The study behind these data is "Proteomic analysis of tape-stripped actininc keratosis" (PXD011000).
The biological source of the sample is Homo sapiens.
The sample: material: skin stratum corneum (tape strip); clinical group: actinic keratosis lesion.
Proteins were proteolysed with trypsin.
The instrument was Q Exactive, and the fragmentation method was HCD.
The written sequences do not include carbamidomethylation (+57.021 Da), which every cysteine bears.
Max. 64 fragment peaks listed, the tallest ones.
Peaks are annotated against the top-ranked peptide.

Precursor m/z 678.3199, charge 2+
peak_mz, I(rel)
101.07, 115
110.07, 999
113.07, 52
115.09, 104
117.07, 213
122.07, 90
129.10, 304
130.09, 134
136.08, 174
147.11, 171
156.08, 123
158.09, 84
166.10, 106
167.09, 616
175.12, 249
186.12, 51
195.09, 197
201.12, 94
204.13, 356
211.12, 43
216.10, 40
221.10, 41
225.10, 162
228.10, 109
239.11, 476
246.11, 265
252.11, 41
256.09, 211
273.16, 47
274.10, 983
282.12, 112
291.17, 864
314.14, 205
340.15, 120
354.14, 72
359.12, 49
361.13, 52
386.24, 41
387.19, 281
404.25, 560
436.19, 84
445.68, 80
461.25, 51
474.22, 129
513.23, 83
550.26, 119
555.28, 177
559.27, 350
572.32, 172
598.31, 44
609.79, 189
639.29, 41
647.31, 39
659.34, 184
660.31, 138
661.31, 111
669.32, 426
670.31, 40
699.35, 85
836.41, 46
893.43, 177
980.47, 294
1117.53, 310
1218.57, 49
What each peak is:
Q immonium 101.07
H immonium 110.07
y1-17 158.09
y1 175.12
a2 211.12
b2-18 221.10
b2 239.11
internal HSG 282.12
y4 461.25
y10-18^2+ 550.26
y10^2+ 559.27
y5 598.31
y11^2+ 609.79
precursor-18^2+ 669.32
y6 699.35
y7 836.41
y8 893.43
y9 980.47
y10 1117.53
y11 1218.57
Peptide matches: {"HTHSGHTHSQAR": "99%"}
Molecular formula: C54H82N24O18
Precursor error: +1.0 ppm
Explained intensity: 34%
Backbone bonds with an ion: 9 of 11
From protein: Filaggrin-2 (FLG2, Q5D862)
Precursor neutral mass: 1354.625 Da
Order not shown by the fragments: S9-A11